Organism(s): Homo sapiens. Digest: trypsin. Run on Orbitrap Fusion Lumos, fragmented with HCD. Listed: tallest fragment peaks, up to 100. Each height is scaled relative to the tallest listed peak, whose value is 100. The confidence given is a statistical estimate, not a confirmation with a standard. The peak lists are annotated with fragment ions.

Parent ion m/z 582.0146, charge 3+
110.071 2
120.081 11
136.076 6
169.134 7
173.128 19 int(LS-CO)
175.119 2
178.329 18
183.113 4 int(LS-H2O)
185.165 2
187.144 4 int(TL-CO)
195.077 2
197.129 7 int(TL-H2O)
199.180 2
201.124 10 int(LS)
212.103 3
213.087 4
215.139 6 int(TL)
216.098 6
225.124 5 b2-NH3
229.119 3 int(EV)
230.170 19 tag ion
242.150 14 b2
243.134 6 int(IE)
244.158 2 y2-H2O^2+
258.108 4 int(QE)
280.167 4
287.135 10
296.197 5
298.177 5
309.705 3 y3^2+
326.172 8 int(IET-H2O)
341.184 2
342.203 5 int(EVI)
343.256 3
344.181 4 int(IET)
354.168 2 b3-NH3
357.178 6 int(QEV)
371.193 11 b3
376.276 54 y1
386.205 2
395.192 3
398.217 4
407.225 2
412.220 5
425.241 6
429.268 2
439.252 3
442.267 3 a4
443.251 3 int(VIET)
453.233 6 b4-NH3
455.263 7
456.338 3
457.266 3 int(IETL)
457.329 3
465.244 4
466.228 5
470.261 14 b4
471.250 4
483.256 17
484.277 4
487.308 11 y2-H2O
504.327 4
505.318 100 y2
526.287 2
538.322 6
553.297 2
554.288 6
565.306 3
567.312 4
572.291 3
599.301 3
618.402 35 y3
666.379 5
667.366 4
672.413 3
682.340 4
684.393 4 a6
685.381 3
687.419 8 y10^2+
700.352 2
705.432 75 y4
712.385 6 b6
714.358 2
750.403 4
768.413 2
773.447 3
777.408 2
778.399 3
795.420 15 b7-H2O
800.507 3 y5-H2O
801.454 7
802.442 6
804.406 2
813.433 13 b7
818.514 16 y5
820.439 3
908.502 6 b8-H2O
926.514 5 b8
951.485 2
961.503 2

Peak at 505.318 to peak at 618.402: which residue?
The two peaks differ by 113.084; this matches leucine or isoleucine (L/I), residue mass 113.084.

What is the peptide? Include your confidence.
LQEVIETLLSLEK[TMT6plex]
Probability correct: 99%

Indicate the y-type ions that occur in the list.
y1, y2, y3, y4, y5 and y10.

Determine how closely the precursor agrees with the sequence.
The calculated m/z comes out at 582.0150, for an error of -0.7 ppm.